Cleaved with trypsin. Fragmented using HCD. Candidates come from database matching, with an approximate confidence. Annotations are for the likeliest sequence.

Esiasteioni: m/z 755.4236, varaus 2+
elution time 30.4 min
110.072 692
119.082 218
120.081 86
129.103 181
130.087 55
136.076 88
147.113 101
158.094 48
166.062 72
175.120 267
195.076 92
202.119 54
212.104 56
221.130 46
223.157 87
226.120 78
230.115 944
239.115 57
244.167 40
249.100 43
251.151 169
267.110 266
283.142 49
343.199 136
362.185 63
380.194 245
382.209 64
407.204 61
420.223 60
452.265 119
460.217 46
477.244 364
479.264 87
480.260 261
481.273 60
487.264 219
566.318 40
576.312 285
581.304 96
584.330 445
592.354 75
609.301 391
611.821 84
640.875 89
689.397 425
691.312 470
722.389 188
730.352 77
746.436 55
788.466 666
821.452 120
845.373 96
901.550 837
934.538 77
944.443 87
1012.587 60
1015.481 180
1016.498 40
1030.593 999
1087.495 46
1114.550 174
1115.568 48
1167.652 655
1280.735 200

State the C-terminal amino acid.
Arginine, R.

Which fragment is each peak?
[(175.120, "y(1)"), (420.223, "y(4)"), (477.244, "y(5)"), (576.312, "y(6)"), (689.397, "y(7)"), (788.466, "y(8)"), (901.550, "y(9)"), (1030.593, "y(10)"), (1167.652, "y(11)"), (584.330, "y(11)^2+"), (1280.735, "y(12)"), (640.875, "y(12)^2+"), (230.115, "b(2)"), (343.199, "b(3)"), (480.260, "b(4)"), (609.301, "b(5)"), (722.389, "b(6)"), (821.452, "b(7)"), (934.538, "b(8)"), (158.094, "y(1)-NH3"), (460.217, "y(5)-NH3"), (1012.587, "y(10)-H2O"), (212.104, "b(2)-H2O"), (202.119, "a(2)"), (452.265, "a(4)"), (581.304, "a(5)"), (223.157, "IH-CO internal"), (239.115, "HE-CO internal"), (249.100, "HE-H2O internal"), (251.151, "IH internal"), (267.110, "HE internal"), (362.185, "IHE-H2O internal"), (380.194, "IHE internal"), (479.264, "HEIV internal"), (110.072, "imm H")]

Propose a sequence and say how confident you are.
TQIHEIVLVGGSTR
Reliability: high
Other contenders: none

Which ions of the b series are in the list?
b2, b3, b4, b5, b6, b7 and b8.

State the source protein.
ER molecular chaperone (LOC123135612, R9W6A6), residues 358 to 371 (shared; other genes: 2).